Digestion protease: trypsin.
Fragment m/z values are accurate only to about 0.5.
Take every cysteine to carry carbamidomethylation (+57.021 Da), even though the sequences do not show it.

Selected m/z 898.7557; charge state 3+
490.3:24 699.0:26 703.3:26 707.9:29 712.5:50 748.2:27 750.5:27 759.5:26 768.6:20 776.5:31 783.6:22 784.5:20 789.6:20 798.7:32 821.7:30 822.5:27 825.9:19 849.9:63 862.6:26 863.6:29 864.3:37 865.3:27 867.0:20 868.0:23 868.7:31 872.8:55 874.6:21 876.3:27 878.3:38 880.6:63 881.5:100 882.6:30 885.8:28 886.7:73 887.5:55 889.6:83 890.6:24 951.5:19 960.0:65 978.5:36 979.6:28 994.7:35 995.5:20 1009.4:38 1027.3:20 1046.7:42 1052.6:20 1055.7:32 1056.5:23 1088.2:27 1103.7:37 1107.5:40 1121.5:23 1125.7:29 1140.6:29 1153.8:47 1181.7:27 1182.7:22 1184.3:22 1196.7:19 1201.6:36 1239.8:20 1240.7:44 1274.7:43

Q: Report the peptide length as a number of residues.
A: 23 amino acid residues.

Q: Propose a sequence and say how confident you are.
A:
1. LSNTNFVFEEVGSYENNM(ox)LTLEK (99%)

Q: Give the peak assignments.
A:
490.3 y4
707.9 y12++
750.5 y6
776.5 b7
849.9 b15-H2O++
864.3 y7
886.7 y15++
960.0 y16++
978.5 y8
979.6 y8 M+1
1009.4 y17++
1046.7 b18++
1052.6 b9
1107.5 y9
1153.8 b20++
1181.7 b10 or y20-H2O++
1274.7 b22++

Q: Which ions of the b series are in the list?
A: b7, b9, b18, b20 and b22.